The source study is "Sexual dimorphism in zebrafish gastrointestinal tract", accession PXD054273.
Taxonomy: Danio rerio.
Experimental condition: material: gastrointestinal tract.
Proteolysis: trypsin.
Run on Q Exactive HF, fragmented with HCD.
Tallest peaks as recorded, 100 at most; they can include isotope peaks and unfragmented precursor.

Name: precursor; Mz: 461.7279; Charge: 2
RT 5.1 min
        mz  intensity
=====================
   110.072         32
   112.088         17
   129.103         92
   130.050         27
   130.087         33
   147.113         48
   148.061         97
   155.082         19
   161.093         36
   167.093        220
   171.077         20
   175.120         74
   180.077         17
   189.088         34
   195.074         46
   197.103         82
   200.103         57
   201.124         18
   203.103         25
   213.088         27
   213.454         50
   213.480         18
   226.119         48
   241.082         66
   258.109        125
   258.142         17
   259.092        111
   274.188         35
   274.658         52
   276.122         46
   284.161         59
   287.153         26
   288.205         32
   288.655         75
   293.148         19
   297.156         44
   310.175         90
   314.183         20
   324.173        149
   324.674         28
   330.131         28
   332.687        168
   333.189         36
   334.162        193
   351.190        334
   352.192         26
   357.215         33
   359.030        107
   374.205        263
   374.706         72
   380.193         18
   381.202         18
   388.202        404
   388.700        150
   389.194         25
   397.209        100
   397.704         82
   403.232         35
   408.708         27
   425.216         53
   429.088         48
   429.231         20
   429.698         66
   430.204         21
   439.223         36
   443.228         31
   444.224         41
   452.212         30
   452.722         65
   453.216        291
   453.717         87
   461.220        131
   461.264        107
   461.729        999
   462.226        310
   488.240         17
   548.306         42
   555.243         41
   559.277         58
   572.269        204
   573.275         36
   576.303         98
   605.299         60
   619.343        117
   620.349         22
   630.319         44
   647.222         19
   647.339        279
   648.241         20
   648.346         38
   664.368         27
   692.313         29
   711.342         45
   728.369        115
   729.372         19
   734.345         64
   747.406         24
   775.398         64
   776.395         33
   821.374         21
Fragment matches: 148.06 y1 | 276.12 y2 | 572.27 y6 | 728.37 y7 | 351.19 b2 | 576.30 b5 | 288.66 b5(2+) | 647.34 b6 | 324.17 b6(2+) | 775.40 b7 | 388.20 b7(2+) | 130.05 y1-H2O | 258.11 y2-H2O | 259.09 y2-NH3 | 330.13 y3-NH3 | 555.24 y6-NH3 | 711.34 y7-NH3 | 334.16 b2-NH3 | 488.24 b4-NH3 | 559.28 b5-NH3 | 167.09 a1 | 548.31 a5 | 619.34 a6 | 747.41 a7 | 452.72 p-H2O(2+) | 453.22 p-NH3(2+) | 461.73 p(2+) | 155.08 internal PG | 200.10 internal AQ | 226.12 internal PGA | 297.16 internal PGAA | 425.22 internal PGAAQ | 110.07 H immonium | 112.09 R-NH3 immonium | 324.67 b6(2+) isotope | 352.19 b2 isotope | 388.70 b7(2+) isotope | 453.72 p-NH3(2+) isotope | 573.28 y6 isotope | 620.35 a6 isotope | 648.35 b6 isotope | 729.37 y7 isotope | 776.40 b7 isotope
Likeliest peptide: H[+57.0215]RPGAAQE - tentative, 55%; [+57.0215]-HRPGAAQE - speculative, 35%
Positional isomers that this scan does not fully resolve.
Protein: Cytochrome c oxidase subunit 8B (cox8b, X1WER9); Residues: 66-73; Protein's organism: Danio rerio; Precursor neutral mass: 921.441 Da